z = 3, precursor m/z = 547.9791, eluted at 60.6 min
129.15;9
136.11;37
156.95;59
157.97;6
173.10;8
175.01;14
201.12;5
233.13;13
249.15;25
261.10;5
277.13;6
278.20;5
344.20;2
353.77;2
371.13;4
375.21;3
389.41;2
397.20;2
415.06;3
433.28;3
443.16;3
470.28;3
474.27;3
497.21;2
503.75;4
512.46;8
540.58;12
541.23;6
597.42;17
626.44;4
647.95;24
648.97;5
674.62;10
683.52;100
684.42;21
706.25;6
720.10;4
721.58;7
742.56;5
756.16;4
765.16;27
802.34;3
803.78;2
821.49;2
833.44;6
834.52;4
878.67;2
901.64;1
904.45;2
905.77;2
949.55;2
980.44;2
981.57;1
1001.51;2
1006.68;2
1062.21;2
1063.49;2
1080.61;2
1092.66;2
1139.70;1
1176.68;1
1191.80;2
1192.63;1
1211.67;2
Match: LYATLGPNWRVPVR, 0.99
Formula: C77H120N22O18
Calculated monoisotopic mass: 1640.9151 Da
Precursor mass error: +0.2 ppm
Matched intensity: 65%
Bonds covered: 10 of 13
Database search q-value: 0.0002
Species: Mus musculus
Fragment ions: 136.11: imm. Y, 156.95: y(1)-H2O, 175.01: y(1), 249.15: a(2), 277.13: b(2), 371.13: y(3), 470.28: y(4), 512.46: y(8)²⁺, 540.58: y(9)²⁺, 597.42: y(10)²⁺, 626.44: y(5), 647.95: y(11)²⁺, 674.62: y(12)-H2O²⁺, 683.52: y(12)²⁺, 765.16: y(13)²⁺, 1080.61: y(9)

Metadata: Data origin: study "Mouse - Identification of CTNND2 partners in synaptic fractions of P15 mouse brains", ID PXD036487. Derived from Mus musculus. Experimental condition: strain: Swiss; material: brain synaptic membrane fraction; time: postnatal day 15. Proteolysis was carried out with trypsin. Which instrument and fragmentation? Orbitrap Fusion and HCD. MS2 resolution: low (0.5 m/z tolerance).